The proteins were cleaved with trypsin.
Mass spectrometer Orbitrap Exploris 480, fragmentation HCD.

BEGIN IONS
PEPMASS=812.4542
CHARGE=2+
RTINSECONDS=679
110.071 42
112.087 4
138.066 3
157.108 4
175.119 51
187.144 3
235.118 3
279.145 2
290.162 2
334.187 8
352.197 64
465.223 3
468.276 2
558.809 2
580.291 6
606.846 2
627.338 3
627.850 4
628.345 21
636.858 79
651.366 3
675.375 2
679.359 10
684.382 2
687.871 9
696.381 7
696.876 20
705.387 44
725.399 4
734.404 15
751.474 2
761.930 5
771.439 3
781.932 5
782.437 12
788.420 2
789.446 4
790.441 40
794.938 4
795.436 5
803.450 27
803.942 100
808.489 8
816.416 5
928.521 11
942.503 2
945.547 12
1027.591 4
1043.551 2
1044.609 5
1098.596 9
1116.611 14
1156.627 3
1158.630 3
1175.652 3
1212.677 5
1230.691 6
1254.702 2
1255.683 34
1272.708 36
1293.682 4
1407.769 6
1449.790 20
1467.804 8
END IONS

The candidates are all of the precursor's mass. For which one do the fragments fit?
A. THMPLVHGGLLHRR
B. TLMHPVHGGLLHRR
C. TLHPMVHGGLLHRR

C (TLHPMVHGGLLHRR). Matched fragment ions of the b and y series: 15 for A, 16 for B and 20 for C.

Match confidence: 99%
Assigned peaks: 803.942 -> precursor-17^2; 636.858 -> y11^2; 352.197 -> b3; 175.119 -> y1; 705.387 -> y12^2; 110.071 -> Imm-H; 1272.708 -> y11; 1255.683 -> y11-17; 803.450 -> precursor-18^2; 628.345 -> y11-17^2; 1449.790 -> b13; 696.876 -> y12-17^2; 945.547 -> y8; 928.521 -> y8-17; 679.359 -> b6; 808.489 -> y7; 334.187 -> b3-18; 580.291 -> b5; 1044.609 -> y9; 816.416 -> b7; 761.930 -> y13^2; 157.108 -> y1-18; 725.399 -> b13^2; 112.087 -> Imm-R-17; 1293.682 -> b12; 1027.591 -> y9-17; 1158.630 -> y10-17; 1156.627 -> b11; 235.118 -> internal HP; 1175.652 -> y10; 651.366 -> a6; 187.144 -> a2; 468.276 -> y3; 1043.551 -> b10; 751.474 -> y6; 788.420 -> a7